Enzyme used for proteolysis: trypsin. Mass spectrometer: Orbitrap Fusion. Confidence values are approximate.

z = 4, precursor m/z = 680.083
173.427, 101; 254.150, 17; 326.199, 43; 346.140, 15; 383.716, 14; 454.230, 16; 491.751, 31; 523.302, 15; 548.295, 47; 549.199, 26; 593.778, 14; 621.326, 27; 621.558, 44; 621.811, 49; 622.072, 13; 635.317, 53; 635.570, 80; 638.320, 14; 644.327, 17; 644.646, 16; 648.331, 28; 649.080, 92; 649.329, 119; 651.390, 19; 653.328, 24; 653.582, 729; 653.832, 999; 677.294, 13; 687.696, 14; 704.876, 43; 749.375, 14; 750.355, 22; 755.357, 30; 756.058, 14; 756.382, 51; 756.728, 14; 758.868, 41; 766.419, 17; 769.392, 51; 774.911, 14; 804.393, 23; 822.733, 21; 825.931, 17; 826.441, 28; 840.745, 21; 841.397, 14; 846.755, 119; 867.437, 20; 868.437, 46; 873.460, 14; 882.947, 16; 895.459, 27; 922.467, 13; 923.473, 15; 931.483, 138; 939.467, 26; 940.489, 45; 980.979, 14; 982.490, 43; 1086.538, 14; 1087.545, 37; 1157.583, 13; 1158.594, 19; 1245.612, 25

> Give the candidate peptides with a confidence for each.
[Acetyl]-M[Oxidation]FDFEKPNIEIAEISEDKRYGK - 0.98

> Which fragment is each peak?
ion	m/z
y4	523.302
y5	651.390
y5^2	326.199
y6	766.419
y6^2	383.716
y7	895.459
y8	982.490
y8^2	491.751
y9^2	548.295
y11^2	648.331
y12^2	704.876
y13^2	769.392
y14^2	825.931
y15^2	882.947
y16^2	931.483
y16^3	621.326
y19^3	756.058
y16-18^2	922.467

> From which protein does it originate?
DNA-directed RNA polymerase subunit alpha (rpoA, A0A3E2V8E9, Enterocloster citroniae), residues 1 to 22.

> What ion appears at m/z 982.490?
Ion: y8. m/z: 982.490. Corresponds to the last 8 residues (SEDKRYGK), charge 1+.

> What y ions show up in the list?
y4, y5, y6, y7, y8, y9, y11, y12, y13, y14, y15, y16 and y19.